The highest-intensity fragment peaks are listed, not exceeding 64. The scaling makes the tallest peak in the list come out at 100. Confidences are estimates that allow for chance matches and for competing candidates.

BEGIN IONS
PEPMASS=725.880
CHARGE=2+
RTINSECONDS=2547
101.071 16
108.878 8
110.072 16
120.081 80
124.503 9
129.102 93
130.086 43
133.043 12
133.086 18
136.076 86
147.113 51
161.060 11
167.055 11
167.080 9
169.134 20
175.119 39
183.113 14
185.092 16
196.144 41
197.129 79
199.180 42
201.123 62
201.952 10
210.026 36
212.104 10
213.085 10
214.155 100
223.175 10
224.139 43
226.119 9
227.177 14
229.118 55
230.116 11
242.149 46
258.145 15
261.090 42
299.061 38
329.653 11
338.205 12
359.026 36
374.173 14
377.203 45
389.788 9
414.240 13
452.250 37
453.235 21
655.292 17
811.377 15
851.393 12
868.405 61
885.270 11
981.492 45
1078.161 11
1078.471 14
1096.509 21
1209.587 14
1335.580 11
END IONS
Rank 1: QLLDLGGVYDTEK [0.90]
Monoisotopic mass: 1449.7351 Da
Intensity explained: 57%
Bond coverage: 8 of 12
Observed mass: 1449.745 Da
Order taken from the database: Q1-L2, G7-V8, Y9-D10, T11-E12
Marked peaks:
- a1, 101.071
- y1-18, 129.102
- y1-17, 130.086
- imm(Y), 136.076
- y1, 147.113
- int LL-28, 199.180
- int LD-28, 201.123
- a2, 214.155
- b2-18, 224.139
- int LL, 227.177
- int LD, 229.118
- b2, 242.149
- y2-18, 258.145
- b3-17, 338.205
- y3, 377.203
- b4-18, 452.250
- b4-17, 453.235
- y5, 655.292
- y7, 811.377
- y8, 868.405
- y9, 981.492
- y10, 1096.509
- y11, 1209.587

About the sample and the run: The sample analysed here came from Homo sapiens. Recorded for this sample: material: ejaculated spermatozoa. Digestion protease: trypsin. Fragmented using HCD.